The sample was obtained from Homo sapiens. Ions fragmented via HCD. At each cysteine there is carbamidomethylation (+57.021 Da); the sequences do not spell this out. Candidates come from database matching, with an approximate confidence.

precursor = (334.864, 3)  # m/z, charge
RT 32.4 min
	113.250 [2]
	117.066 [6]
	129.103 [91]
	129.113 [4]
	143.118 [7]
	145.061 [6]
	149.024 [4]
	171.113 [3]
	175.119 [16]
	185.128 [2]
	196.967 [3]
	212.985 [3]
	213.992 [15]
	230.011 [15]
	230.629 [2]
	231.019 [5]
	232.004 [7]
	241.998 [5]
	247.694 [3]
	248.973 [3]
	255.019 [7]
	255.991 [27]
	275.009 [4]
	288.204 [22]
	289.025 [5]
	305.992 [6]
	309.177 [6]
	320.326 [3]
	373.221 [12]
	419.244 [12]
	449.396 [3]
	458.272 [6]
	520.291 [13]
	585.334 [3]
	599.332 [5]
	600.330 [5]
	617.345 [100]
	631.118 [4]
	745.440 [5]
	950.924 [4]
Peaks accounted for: 175.12 [y1 +R], 288.20 [y2 +I], 419.24 [y3 +M], 520.29 [y4 +T], 617.35 [y5 +P], 309.18 [y5²⁺], 745.44 [y6 +K], 373.22 [y6²⁺], 458.27 [y8²⁺ +GL], 145.06 [b2 +SG], 599.33 [y5-H2O], 117.07 [a2], 143.12 [internal-GL-CO], 171.11 [internal-GL], 129.11 [Imm-R]
Peptide call: SGLKPTMIR 99%
Mods: none
Formula: C43H79N13O12S
Monoisotopic mass: 1001.5692 Da
Intensity explained: 49%
Backbone bonds with an ion: 8 of 8
Protein match: Mitochondrial ornithine transporter 1 (SLC25A15, Q9Y619)
Location: 267-275
Organism: Homo sapiens
Neutral mass: 1001.570 Da
Residues whose order the peaks leave open: none